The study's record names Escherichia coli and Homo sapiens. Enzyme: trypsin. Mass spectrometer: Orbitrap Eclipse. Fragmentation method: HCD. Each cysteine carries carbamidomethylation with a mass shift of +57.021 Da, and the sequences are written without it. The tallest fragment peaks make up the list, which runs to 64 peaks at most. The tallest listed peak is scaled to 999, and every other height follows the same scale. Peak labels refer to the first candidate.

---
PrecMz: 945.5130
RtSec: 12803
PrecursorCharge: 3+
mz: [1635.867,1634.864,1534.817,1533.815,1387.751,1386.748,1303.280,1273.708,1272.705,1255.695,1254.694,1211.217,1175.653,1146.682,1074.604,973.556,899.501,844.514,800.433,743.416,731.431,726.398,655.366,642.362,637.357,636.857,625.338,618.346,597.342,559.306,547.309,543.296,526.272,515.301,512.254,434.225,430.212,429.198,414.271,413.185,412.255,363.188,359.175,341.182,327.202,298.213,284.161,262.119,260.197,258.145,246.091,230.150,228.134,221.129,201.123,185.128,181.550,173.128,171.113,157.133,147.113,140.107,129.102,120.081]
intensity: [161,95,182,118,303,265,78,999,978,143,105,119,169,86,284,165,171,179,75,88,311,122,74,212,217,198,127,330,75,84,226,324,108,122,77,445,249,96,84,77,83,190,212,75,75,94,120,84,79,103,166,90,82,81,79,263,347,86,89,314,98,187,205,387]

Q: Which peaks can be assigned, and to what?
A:
147.11 → y1
363.19 → y3
434.23 → y4
547.31 → y5
618.35 → y6
731.43 → y7
844.51 → y8
973.56 → y9
1074.60 → y10
1175.65 → y11
1272.71 → y12
636.86 → y12^2
1386.75 → y13
1533.82 → y14
1634.86 → y15
185.13 → b2
430.21 → b4
543.30 → b5
642.36 → b6
743.42 → b7
800.43 → b8
899.50 → b9
129.10 → y1-H2O
258.15 → y2-H2O
1254.69 → y12-H2O
413.19 → b4-NH3
526.27 → b5-NH3
625.34 → b6-NH3
157.13 → a2
515.30 → a5
173.13 → internal VT-CO
201.12 → internal VT
228.13 → internal NL
246.09 → internal MN
262.12 → internal FN
298.21 → internal ILA
327.20 → internal NLV
359.18 → internal IMN
429.20 → internal PTTE
655.37 → internal PTTEIL
120.08 → imm F
637.36 → y12^2 M+1
1255.70 → y12-H2O M+1
1273.71 → y12 M+1
1387.75 → y13 M+1
1534.82 → y14 M+1
1635.87 → y15 M+1

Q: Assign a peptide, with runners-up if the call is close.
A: AIMNLVTGVTSLTFNPTTEILAIASEK
ID confidence: 99%

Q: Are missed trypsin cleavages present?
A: No missed sites.

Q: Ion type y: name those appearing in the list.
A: y1, y3, y4, y5, y6, y7, y8, y9, y10, y11, y12, y13, y14 and y15.

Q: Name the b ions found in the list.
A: b2, b4, b5, b6, b7, b8 and b9.

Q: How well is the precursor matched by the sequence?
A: Theoretical m/z = 945.5122, thus error = +0.9 ppm.